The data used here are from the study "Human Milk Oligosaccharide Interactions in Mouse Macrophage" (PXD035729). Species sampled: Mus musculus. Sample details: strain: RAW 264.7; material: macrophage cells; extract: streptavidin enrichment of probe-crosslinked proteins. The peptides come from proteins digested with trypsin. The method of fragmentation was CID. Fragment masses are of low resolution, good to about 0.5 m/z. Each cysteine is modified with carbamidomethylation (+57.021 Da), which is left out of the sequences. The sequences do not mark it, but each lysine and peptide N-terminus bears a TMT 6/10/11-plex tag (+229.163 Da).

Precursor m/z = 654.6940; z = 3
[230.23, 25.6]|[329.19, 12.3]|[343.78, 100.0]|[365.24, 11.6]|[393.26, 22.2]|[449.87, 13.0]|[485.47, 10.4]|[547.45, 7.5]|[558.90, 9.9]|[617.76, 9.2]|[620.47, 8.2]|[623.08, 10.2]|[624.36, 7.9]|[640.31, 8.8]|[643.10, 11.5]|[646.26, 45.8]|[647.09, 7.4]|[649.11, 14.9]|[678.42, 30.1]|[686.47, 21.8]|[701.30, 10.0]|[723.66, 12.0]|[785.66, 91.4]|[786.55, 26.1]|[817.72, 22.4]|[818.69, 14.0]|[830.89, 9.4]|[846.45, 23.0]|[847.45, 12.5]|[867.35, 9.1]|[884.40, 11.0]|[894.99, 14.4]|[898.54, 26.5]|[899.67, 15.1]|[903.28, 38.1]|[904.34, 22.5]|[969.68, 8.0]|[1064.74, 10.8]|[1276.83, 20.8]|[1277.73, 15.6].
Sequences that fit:
* YPGMPAFAPDKPGR (99%)
Mods: only the fixed ones
Elemental formula: C85[13C]8H142N20[15N]2O22S
Calculated mass: 1961.0599 Da
Mass error: +0.1 ppm
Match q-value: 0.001
Protein match: Serum paraoxonase/lactonase 3 (Pon3, Q62087)
Order not fixed by the main ion series: P2-G3, P5-A6, P9-D10, P12-R14
Ions assigned: 329.19 = y3 | 343.78 = y4++ | 365.24 = a1 | 393.26 = b1 | 449.87 = y6++ | 485.47 = y7++ | 547.45 = b3 | 558.90 = y8++ | 643.10 = y10++ | 678.42 = b4 | 686.47 = y4 | 785.66 = y13++ | 817.72 = b11++ | 846.45 = b6 | 847.45 = b6 M+1 | 898.54 = y6 | 899.67 = y6 M+1 | 969.68 = y7